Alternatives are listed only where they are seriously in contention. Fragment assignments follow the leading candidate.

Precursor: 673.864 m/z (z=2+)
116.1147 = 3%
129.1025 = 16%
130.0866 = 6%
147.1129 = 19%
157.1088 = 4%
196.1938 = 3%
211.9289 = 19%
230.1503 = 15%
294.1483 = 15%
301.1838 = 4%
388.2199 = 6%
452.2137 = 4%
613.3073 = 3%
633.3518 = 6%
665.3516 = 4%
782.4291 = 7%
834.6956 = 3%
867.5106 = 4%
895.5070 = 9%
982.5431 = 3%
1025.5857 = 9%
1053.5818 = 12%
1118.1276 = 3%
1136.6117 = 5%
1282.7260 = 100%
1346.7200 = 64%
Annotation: y1 147.1129; y2 294.1483; y4 452.2137; b8 782.4291; b9 895.5070; b10 982.5431; b11 1053.5818; y1-H2O 129.1025; y1-NH3 130.0866; y2-CH4SO 230.1503; y4-CH4SO 388.2199; b12-CH4SO 1136.6117; a9 867.5106; a11 1025.5857; precursor-NH3^2 665.3516; precursor 1346.7200
Peptide: RQLQAAGGISAM(ox)K
How sure: probable, 90%
PTMs: oxidation on M12 | Elemental formula: C55H99N19O18S | Share of listed intensity explained: 57% | Bond coverage: 5 of 12 | Source protein: Cell division protein FtsZ (ftsZ, P17865) | Protein positions: 143-155 | Organism: Bacillus subtilis | Observed mass: 1345.713 Da | Order not fixed by the main ion series: R1-G8

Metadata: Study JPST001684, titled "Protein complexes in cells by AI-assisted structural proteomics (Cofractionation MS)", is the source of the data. Sample source (organism): Bacillus subtilis subsp. subtilis str. 168. Sample details: strain: 168. The sample was digested using trypsin. Recorded on Q Exactive.